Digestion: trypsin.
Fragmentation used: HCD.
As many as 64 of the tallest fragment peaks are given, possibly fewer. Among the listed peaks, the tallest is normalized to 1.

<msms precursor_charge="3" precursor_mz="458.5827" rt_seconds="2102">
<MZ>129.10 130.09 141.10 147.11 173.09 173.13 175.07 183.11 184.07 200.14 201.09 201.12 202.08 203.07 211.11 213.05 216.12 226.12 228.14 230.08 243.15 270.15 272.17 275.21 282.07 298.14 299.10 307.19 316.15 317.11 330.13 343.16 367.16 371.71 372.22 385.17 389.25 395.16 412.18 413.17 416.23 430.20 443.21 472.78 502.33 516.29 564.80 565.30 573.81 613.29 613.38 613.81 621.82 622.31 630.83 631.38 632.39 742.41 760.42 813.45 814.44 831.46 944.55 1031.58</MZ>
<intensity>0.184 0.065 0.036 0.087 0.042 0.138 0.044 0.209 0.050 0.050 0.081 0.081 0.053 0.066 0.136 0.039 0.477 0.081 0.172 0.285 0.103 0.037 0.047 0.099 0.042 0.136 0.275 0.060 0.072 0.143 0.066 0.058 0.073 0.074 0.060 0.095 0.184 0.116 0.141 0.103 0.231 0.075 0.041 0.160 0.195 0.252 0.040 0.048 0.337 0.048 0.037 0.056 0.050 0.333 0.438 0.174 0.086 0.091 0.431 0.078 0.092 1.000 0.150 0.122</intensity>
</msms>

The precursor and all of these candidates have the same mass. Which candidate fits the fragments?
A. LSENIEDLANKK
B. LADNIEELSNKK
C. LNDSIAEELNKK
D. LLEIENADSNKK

(C)

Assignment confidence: near certain
Annotated peaks:
147.11	y1
275.21	y2
389.25	y3
502.33	y4
631.38	y5
760.42	y6
831.46	y7
416.23	y7^2
944.55	y8
472.78	y8^2
1031.58	y9
516.29	y9^2
573.81	y10^2
630.83	y11^2
228.14	b2
343.16	b3
430.20	b4
129.10	y1-H2O
130.09	y1-NH3
307.19	y5-H2O^2
742.41	y6-H2O
371.71	y6-H2O^2
813.45	y7-H2O
814.44	y7-NH3
564.80	y10-H2O^2
621.82	y11-H2O^2
622.31	y11-NH3^2
211.11	b2-NH3
412.18	b4-H2O
413.17	b4-NH3
200.14	a2
173.09	AE-CO internal
173.13	SI-CO internal
175.07	DS-CO internal
183.11	SI-H2O internal
201.09	AE internal
201.12	SI internal
202.08	ND-CO internal
203.07	DS internal
230.08	ND internal
243.15	NK internal
298.14	DSI-H2O internal
299.10	NDS-H2O internal
316.15	DSI internal
317.11	NDS internal
330.13	AEE internal
443.21	IAEE internal
565.30	y10-H2O^2+i